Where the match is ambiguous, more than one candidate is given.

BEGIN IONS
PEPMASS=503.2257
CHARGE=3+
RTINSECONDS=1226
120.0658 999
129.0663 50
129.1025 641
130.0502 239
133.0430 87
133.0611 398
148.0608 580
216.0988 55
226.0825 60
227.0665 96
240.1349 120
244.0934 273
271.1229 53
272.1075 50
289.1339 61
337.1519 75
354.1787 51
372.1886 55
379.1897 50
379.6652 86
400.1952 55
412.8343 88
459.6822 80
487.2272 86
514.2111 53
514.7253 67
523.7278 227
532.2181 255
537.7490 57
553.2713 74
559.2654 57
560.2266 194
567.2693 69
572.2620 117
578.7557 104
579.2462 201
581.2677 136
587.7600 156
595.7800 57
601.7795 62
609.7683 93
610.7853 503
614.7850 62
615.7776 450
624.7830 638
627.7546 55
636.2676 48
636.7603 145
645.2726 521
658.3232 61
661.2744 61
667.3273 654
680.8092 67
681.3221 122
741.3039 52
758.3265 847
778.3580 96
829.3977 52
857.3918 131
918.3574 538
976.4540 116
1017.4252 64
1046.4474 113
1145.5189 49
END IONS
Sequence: DQKC[+57.0215]PTC[+57.0215]RQDVT (99%)
Modifications: carbamidomethylation on C4 and carbamidomethylation on C7 | Precursor error: -0.2 ppm | Measured neutral mass: 1506.655 Da | Residues the ladder does not order: D1-Q2, P5-T6, C7-R8
Interpreted peaks:
ion	m/z
y(1)	120.0658
y(6)	778.3580
y(8)	976.4540
b(2)	244.0934
b(3)	372.1886
b(4)	532.2181
b(8)	1046.4474
b(8)^2+	523.7278
b(9)^2+	587.7600
b(10)^2+	645.2726
b(2)-18	226.0825
b(2)-17	227.0665
b(3)-18	354.1787
b(4)-18	514.2111
b(8)-18^2+	514.7253
b(9)-18^2+	578.7557
b(9)-17^2+	579.2462
b(10)-18^2+	636.2676
b(10)-17^2+	636.7603
a(2)	216.0988
internal RQD	400.1952
internal C[+57.0215]RQD	560.2266
internal PTC[+57.0215]RQD	758.3265
Imm-C(cam)	133.0430

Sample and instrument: The sample was digested using Asp-N. Fragmentation: HCD; instrument: Orbitrap Exploris 480.